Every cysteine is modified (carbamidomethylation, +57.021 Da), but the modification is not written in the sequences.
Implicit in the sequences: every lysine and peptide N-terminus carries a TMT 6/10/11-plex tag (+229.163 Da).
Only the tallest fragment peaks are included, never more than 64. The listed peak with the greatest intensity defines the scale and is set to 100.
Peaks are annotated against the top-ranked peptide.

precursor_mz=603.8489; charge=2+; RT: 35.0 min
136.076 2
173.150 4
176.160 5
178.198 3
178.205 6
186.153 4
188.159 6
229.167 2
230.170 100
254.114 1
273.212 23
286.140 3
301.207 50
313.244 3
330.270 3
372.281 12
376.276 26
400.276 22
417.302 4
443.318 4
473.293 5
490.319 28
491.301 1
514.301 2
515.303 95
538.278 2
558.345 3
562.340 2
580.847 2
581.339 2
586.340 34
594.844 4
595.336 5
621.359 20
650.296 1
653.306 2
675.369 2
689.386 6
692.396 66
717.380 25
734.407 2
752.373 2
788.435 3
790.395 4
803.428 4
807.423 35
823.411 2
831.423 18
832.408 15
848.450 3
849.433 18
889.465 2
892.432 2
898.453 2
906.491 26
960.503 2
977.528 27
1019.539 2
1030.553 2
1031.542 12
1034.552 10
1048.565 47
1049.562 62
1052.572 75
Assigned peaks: 376.276 [y_1] | 490.319 [y_2] | 621.359 [y_3] | 692.396 [y_4] | 807.423 [y_5] | 906.491 [y_6] | 301.207 [b_1] | 400.276 [b_2] | 515.303 [b_3] | 586.340 [b_4] | 717.380 [b_5] | 831.423 [b_6] | 473.293 [y_2-NH3] | 675.369 [y_4-NH3] | 790.395 [y_5-NH3] | 889.465 [y_6-NH3] | 273.212 [a_1] | 372.281 [a_2] | 558.345 [a_4] | 689.386 [a_5] | 803.428 [a_6] | 594.844 [parent-H2O 2+] | 595.336 [parent-NH3 2+] | 286.140 [VDA internal] | 230.170 [intact tag]
Proposed peptide: AVDAMNK (very high)
Precursor error: -0.9 ppm | Intensity explained: 64% | Backbone bonds with an ion: 6 of 6 | Organism: Mus musculus | Measured neutral mass: 1205.683 Da

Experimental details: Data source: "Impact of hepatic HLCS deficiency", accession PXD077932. Species: Mus musculus. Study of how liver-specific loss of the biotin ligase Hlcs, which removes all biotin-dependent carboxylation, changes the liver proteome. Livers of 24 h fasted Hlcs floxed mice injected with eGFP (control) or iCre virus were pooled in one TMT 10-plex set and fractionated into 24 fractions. The sample: run type: fraction series; material: liver; genotype: Hlcs floxed; time: 24 h fasted; tmt mix: eGFP-injected control and iCre-injected Hlcs liver knockout; fraction: 3. Proteins were cut into peptides with trypsin. Recorded with HCD fragmentation (instrument: Orbitrap Fusion Lumos).